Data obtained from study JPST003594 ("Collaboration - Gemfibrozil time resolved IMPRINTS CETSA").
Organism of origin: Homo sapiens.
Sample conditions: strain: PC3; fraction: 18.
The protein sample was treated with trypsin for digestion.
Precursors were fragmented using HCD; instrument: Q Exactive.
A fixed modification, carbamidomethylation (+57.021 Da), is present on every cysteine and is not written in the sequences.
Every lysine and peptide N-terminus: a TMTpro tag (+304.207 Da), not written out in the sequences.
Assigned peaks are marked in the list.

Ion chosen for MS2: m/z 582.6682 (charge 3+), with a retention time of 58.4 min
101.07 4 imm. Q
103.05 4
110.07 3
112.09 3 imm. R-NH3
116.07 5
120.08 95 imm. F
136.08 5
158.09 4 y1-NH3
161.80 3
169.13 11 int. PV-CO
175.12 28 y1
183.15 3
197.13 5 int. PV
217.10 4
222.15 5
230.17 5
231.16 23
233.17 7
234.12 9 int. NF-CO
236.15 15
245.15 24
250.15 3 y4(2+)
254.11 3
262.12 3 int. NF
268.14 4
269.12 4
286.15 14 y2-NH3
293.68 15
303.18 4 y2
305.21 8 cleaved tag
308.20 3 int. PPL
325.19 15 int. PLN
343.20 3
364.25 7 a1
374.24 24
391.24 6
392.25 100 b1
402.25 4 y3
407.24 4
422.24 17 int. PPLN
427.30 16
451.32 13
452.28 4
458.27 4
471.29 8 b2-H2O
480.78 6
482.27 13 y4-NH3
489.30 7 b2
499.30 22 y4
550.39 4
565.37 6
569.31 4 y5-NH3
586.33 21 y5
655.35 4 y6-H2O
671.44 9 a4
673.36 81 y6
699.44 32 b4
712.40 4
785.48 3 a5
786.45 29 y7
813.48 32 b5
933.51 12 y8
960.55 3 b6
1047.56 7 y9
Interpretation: SPPLNFLSSPVQR
Posterior probability: 0.99
Elemental formula: C73[13C]7H129N19[15N]2O22
Matched intensity: 73%
Protein match: Exportin-4 (XPO4, Q9C0E2)
Protein positions: 737-749
Species: Homo sapiens